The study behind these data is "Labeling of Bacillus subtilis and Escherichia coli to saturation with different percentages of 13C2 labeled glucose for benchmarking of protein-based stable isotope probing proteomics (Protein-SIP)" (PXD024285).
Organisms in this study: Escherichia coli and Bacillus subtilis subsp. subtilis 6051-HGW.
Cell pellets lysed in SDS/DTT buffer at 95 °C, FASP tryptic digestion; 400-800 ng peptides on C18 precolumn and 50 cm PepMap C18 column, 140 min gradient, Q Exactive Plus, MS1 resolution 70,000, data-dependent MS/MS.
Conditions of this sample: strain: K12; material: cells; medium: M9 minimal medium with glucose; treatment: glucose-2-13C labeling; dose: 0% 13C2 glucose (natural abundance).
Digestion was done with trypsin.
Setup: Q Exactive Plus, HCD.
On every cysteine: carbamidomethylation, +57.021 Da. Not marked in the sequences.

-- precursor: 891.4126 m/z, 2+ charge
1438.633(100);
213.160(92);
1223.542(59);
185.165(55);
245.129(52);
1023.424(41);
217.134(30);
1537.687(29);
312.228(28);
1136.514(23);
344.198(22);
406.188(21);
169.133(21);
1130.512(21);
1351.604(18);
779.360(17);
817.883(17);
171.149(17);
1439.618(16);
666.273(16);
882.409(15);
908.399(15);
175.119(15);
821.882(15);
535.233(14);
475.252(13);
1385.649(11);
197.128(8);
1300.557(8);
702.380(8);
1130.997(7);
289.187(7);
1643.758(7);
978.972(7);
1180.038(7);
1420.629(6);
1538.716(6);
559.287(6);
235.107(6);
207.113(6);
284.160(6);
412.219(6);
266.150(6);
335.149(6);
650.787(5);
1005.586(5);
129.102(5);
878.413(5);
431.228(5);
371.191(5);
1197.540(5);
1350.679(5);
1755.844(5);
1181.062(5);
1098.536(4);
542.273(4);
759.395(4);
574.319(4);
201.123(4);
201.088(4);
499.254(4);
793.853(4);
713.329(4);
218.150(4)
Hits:
1. FPVSQSIDELMEACR [99%]
PTMs: only the fixed ones
Chemical formula: C75H120N20O26S2
Mass error: -1.0 ppm
Matched intensity: 60%
Bond coverage: 14 of 14
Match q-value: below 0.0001
Species: Escherichia coli
Observed mass: 1780.811 Da
Fragment matches:
* 175.119 = y1+
* 335.149 = y2+
* 406.188 = y3+
* 535.233 = y4+
* 666.273 = y5+
* 779.360 = y6+
* 908.399 = y7+
* 1023.424 = y8+
* 1136.514 = y9+
* 1223.542 = y10+
* 1351.604 = y11+
* 1438.633 = y12+
* 1537.687 = y13+
* 817.883 = y14++
* 245.129 = b2+
* 344.198 = b3+
* 431.228 = b4+
* 559.287 = b5+
* 759.395 = b7+
* 1420.629 = y12-H2O+
* 1098.536 = b10-H2O+
* 217.134 = a2+
* 882.409 = prec-H2O++
* 169.133 = int PV-CO
* 197.128 = int PV
* 201.088 = int EA
* 201.123 = int SI
* 266.150 = int PVS-H2O
* 284.160 = int PVS
* 412.219 = int PVSQ
* 499.254 = int PVSQS
Further peaks fit a co-eluting peptide: VLVVGDMAELGAESEACHVQVGEAAK (3+), giving b2+ 213.160, y2+ 218.150, y3+ 289.187, b3+ 312.228, y5+ 475.252, y6+ 574.319, y7+ 702.380, y13+ 1385.649, y17+ 1755.844